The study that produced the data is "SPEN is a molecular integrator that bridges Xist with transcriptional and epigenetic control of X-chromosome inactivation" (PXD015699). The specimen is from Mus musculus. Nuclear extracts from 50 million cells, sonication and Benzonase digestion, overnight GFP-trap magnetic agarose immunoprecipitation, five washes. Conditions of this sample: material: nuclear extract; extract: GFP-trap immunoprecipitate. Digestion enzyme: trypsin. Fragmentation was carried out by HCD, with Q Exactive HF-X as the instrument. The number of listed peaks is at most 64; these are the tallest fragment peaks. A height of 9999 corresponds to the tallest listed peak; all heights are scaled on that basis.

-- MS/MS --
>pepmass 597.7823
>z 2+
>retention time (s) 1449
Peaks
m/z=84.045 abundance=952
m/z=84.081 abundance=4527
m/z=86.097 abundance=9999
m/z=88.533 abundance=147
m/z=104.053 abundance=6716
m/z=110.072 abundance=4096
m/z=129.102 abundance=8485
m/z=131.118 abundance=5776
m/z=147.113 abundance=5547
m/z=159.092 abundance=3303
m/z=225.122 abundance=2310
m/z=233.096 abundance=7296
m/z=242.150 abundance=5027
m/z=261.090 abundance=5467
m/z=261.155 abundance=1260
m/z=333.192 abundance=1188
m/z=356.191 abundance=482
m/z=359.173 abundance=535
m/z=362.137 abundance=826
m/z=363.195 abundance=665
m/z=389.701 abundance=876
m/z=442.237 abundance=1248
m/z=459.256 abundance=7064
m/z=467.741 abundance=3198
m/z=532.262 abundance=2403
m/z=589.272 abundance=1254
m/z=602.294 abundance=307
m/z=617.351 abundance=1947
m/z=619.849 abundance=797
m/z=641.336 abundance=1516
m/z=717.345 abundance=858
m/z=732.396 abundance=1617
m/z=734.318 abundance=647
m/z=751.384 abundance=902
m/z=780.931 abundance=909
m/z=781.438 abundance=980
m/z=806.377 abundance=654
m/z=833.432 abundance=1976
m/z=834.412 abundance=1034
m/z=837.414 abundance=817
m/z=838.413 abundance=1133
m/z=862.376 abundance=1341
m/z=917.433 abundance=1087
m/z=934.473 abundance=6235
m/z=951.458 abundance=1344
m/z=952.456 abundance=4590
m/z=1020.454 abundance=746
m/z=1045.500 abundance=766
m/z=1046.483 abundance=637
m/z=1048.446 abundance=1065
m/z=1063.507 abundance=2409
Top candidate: METTDRQWK
Est. probability: 0.99
Modified residues: none
Precursor error: +0.1 ppm
Explained intensity: 54%
From protein: Protein Shroom2 (Shroom2, A2ALU4)
Protein positions: 369-377
Taxon: Mus musculus
Residues whose order the peaks leave open: T4-D5
Fragment ions:
ion	m/z
imm. E-H2O	84.045
imm. K-NH3	84.081
imm. M	104.053
y1-H2O	129.102
y1	147.113
imm. W	159.092
a2	233.096
b2	261.090
y2	333.192
b3	362.137
y7^2+	467.741
y8^2+	532.262
prec-NH3^2+	589.272
y4	617.351
b6	734.318
y6	833.432
b7	862.376
y7	934.473
a8	1020.454
y8-H2O	1045.500
y8-NH3	1046.483
b8	1048.446
y8	1063.507
Probable second peptide in the scan: LQNSYQPTNK [z=2] - b2 242.150, y2 261.155, b3 356.191, y4 459.256, y7 837.414, y8 951.458